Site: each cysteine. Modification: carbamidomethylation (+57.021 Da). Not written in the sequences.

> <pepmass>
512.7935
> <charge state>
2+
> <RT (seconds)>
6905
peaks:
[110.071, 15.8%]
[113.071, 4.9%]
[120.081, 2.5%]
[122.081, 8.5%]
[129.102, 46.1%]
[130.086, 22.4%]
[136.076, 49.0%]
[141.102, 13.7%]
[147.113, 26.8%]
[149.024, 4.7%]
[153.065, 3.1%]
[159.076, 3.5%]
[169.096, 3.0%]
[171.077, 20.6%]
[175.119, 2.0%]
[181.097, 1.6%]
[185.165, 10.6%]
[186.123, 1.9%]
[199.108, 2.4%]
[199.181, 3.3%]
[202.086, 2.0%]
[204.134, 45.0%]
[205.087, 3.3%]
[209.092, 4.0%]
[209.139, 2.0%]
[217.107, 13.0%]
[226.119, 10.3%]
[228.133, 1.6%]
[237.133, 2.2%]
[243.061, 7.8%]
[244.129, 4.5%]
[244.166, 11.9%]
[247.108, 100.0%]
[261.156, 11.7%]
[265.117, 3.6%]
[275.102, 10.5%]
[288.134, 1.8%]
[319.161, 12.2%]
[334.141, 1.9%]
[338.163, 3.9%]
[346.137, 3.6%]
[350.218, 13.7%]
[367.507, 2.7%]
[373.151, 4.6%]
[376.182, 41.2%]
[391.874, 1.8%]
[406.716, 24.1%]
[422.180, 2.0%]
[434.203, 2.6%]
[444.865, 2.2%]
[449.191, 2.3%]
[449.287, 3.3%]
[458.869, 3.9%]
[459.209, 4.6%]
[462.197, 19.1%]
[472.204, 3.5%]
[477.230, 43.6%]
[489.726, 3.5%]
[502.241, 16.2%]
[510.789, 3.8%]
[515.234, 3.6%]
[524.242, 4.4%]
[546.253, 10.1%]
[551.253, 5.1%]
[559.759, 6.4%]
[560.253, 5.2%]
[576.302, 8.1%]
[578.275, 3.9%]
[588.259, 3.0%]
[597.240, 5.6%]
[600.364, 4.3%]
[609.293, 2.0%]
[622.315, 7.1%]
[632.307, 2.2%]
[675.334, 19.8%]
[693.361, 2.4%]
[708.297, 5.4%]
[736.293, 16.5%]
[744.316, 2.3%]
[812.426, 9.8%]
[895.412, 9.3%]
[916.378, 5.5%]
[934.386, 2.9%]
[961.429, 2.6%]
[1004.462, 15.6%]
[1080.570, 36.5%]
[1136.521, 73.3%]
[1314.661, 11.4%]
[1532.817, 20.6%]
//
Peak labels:
| m/z | ion |
|---|---|
| 147.113 | y1 |
| 204.134 | y2 |
| 319.161 | y3 |
| 477.230 | y5 |
| 576.302 | y6 |
| 812.426 | y8 |
| 406.716 | y8^2 |
| 350.218 | b3 |
| 449.287 | b4 |
| 129.102 | y1-18 |
| 130.086 | y1-17 |
| 186.123 | y2-18 |
| 185.165 | a2 |
| 110.071 | immonium H |
What it could be:
1. VIHVVGTN(deam)GK | 99%
Modified residues: deamidation on N8; Formula: C45H77N13O14; Intensity explained: 28%; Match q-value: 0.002

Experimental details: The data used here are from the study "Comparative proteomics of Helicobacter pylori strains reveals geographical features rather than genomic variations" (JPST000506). Conditions of this sample: organism: Helicobacter pylori. The proteins had been digested by trypsin.